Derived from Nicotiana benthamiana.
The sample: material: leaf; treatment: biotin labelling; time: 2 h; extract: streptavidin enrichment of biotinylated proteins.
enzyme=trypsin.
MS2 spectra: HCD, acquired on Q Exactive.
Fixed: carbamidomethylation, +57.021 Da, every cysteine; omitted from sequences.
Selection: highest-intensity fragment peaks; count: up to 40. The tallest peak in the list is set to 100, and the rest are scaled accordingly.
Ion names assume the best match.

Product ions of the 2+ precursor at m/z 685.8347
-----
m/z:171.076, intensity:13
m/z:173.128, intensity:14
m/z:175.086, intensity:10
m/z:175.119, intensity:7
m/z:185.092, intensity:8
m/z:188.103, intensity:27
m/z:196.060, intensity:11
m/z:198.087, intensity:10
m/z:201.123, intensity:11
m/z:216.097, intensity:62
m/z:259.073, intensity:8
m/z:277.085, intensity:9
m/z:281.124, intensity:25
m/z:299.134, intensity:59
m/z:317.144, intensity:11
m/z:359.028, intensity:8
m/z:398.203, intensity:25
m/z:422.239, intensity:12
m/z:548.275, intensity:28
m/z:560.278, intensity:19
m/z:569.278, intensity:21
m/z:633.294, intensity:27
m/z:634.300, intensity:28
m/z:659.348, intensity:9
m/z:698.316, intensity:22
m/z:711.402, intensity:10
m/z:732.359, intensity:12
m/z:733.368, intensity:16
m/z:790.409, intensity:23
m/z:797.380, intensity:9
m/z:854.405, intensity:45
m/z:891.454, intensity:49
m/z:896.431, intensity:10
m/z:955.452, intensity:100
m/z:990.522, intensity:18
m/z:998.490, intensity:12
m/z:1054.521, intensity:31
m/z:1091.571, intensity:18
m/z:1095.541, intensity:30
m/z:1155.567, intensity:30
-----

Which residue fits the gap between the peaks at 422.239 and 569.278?
The gap amounts to 147.039; the matching residue is methionine (M) with oxidation at residue mass 147.035.

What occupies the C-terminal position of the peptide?
It is lysine (K).

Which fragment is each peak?
- int. TV-CO, 173.128
- a2, 188.103
- b2-H2O, 198.087
- int. TV, 201.123
- b2, 216.097
- int. EM[+15.9949]-H2O, 259.073
- int. EM[+15.9949], 277.085
- b3-H2O, 299.134
- b3, 317.144
- b4-H2O, 398.203
- y3, 422.239
- y4, 569.278
- y5, 698.316
- y7-CH4SO, 790.409
- y6, 797.380
- y7, 854.405
- y8-CH4SO, 891.454
- y8, 955.452
- y9-CH4SO, 990.522
- y9, 1054.521
- y10-CH4SO, 1091.571
- y10, 1155.567

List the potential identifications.
NTTVTGVEM[+15.9949]FQK
ID confidence: confident, 99%
Other candidates: nothing close

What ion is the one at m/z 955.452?
The peak at m/z 955.452 belongs to y8, i.e. the last 8 residues (TGVEMFQK), charge 1+.